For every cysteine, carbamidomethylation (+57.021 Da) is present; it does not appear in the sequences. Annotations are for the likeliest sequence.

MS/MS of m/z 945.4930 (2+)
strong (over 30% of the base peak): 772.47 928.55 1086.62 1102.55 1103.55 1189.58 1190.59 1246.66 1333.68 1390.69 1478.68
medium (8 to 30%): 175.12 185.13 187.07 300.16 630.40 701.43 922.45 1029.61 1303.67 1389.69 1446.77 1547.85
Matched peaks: 175.12: y1 | 185.13: int AL | 187.07: int GE | 630.40: y6 | 701.43: y7 | 772.47: y8 | 928.55: y10 | 1029.61: y11 | 1086.62: y12 | 1246.66: y13 | 1333.68: y14 | 1446.77: y15 | 1547.85: y16
Candidates, best first:
1) GVGETLSCGTGVAATALAVR (99%)
Modified residues: only the fixed ones | Monoisotopic mass: 1888.9677 Da | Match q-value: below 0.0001 | Source protein: Diaminopimelate epimerase (dapF, A0ACD4B236) | Position in protein: 221-240 | Neutral mass: 1888.971 Da

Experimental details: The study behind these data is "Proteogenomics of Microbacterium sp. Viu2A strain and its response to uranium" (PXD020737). Taxon: Microbacterium sp. The proteins were cleaved with trypsin. Mass spectrometer: Q Exactive HF.